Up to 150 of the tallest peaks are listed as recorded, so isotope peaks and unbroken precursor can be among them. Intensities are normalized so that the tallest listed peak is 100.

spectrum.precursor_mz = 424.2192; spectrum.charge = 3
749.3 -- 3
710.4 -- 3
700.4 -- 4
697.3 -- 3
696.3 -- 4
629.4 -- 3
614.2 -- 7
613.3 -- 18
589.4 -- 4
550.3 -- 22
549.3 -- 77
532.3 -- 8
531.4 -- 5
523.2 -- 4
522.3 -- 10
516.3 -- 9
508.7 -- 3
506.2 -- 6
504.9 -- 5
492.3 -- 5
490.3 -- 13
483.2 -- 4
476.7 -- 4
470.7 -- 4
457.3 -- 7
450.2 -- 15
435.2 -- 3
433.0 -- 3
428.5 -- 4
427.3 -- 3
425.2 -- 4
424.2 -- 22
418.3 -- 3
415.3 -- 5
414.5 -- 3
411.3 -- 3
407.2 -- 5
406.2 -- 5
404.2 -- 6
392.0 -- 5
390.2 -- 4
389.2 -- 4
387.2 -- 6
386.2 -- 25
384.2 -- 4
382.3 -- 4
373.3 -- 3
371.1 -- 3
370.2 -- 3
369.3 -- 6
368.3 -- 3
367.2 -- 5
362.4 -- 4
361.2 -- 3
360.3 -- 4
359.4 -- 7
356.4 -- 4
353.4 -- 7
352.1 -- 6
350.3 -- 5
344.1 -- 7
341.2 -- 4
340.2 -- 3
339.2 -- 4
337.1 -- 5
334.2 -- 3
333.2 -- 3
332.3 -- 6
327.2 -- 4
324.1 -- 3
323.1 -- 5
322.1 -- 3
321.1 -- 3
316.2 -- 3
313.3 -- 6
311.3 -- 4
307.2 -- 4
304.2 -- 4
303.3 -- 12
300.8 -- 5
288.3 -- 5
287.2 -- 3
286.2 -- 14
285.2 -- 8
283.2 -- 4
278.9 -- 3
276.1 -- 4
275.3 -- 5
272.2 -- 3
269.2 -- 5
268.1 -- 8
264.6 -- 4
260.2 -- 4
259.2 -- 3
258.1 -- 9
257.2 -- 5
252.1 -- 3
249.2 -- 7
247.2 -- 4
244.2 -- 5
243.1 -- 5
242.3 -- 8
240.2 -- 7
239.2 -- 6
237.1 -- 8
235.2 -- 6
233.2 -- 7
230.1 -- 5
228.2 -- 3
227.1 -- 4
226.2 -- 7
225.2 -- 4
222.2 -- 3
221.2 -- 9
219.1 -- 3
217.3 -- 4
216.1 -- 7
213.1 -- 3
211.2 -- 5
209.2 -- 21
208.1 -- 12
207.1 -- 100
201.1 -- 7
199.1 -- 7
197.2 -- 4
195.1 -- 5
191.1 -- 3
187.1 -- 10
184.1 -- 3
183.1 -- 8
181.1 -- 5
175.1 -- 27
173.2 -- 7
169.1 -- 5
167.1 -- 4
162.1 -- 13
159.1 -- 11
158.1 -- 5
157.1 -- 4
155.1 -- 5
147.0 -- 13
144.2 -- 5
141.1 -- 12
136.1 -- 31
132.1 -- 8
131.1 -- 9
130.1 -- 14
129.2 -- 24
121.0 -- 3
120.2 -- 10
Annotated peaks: 175.1 = y1 +R, 303.3 = y2 +K, 404.2 = y3 +T, 549.3 = b9(2+), 285.2 = y2-18, 386.2 = y3-18, 516.3 = y4-17, 387.2 = y3-18 iso1
ID: K[Acetyl]LLS[Phospho]SSETKR, very low, 30%; or ERARAT[Phospho]FLAR, very low, 20%; or K[Acetyl]LLSSSET[Phospho]KR, very low, 10%; or K[Acetyl]LLSS[Phospho]SETKR, very low, 10%
Measured neutral mass: 1269.636 Da

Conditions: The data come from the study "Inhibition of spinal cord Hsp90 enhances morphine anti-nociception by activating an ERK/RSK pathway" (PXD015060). The origin of the sample is Mus musculus. Conditions of this sample: material: spinal cord lysate; extract: SDS-PAGE gel slice, in-gel trypsin digest. Note that the instrument was Orbitrap Fusion Lumos. Fragment masses are of low resolution, good to about 0.5 m/z.